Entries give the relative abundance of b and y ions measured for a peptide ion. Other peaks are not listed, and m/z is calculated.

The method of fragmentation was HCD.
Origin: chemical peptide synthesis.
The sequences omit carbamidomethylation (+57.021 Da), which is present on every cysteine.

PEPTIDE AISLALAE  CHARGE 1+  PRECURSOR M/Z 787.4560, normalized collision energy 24
185.128:30 b2;
219.098:50 y2;
272.160:100 b3;
332.182:60 y3;
385.245:180 b4;
403.219:170 y4;
456.282:999 b5;
516.303:70 y5;
569.366:609 b6;
603.335:80 y6;
640.403:370 b7

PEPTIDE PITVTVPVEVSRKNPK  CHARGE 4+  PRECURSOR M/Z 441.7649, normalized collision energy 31
147.113:90 y1;
211.144:110 b2;
244.166:210 y2;
312.192:170 b3;
358.208:30 y3;
385.228:659 y10^3;
411.260:110 b4;
414.756:50 y7^2;
479.277:260 y8^2;
512.308:180 b5;
528.812:280 y9^2;
577.338:999 y10^2;
729.437:40 y6;
828.505:30 y7;
957.548:70 y8;
1056.616:20 y9

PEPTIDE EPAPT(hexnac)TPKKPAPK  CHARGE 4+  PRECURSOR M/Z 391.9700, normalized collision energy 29
147.113:190 y1;
206.631:150 y4^2;
244.166:939 y2;
383.253:739 y7^2;
412.255:799 y4;
433.777:579 y8^2;
540.350:210 y5;
668.445:50 y6;
765.498:999 y7;
866.546:200 y8

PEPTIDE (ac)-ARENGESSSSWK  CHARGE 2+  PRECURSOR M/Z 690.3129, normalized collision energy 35
147.113:999 y1;
270.156:270 b2;
333.192:639 y2;
350.156:90 b6^2;
393.672:80 b7^2;
399.199:100 b3;
420.224:240 y3;
507.256:100 y4;
513.242:130 b4;
524.221:20 b10^2;
570.263:160 b5;
594.288:70 y5;
633.789:10 y11^2;
681.320:240 y6;
699.306:549 b6;
786.338:220 b7;
810.363:20 y7;
867.384:40 y8;
873.370:210 b8;
960.402:240 b9;
981.427:40 y9;
1047.434:679 b10;
1110.470:30 y10;
1233.513:110 b11

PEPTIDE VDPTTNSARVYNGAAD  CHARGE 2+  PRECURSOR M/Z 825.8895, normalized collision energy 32
134.045:370 y1;
205.082:969 y2;
215.103:460 b2;
602.801:669 b11^2;
718.842:470 y14^2;
865.416:220 y8;
936.453:200 y9;
942.464:320 b9;
1023.485:400 y10;
1041.532:190 b10;
1137.528:689 y11;
1204.596:470 b11;
1238.576:999 y12;
1339.624:290 y13;
1436.676:400 y14

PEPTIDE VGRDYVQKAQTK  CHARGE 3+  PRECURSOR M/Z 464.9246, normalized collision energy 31
147.113:999 y1;
157.097:110 b2;
214.616:30 b4^2;
248.160:250 y2;
288.179:80 y5^2;
296.148:50 b5^2;
352.208:50 y6^2;
376.219:80 y3;
409.711:60 b7^2;
428.225:360 b4;
447.256:889 y4;
483.274:130 y8^2;
509.277:120 b9^2;
573.307:280 b10^2;
575.351:809 y5;
591.289:979 b5;
618.838:190 y10^2;
623.831:100 b11^2;
647.349:300 y11^2;
690.357:839 b6;
703.410:330 y6;
818.416:390 b7

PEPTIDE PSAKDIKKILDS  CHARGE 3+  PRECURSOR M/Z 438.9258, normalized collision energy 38
106.050:999 y1;
185.092:509 b2;
192.616:20 b4^2;
221.077:749 y2;
250.129:80 b5^2;
256.129:240 b3;
334.161:80 y3;
352.221:40 y6^2;
370.719:50 b7^2;
384.224:180 b4;
408.763:190 y7^2;
434.766:160 b8^2;
447.245:20 y4;
491.308:170 b9^2;
499.251:549 b5;
530.324:110 y9^2;
547.850:70 b10^2;
565.843:130 y10^2;
575.340:430 y5;
609.359:120 y11^2;
612.335:150 b6;
703.435:500 y6;
740.430:90 b7;
816.519:40 y7;
868.525:50 b8;
931.546:80 y8;
981.609:10 b9;
1059.641:20 y9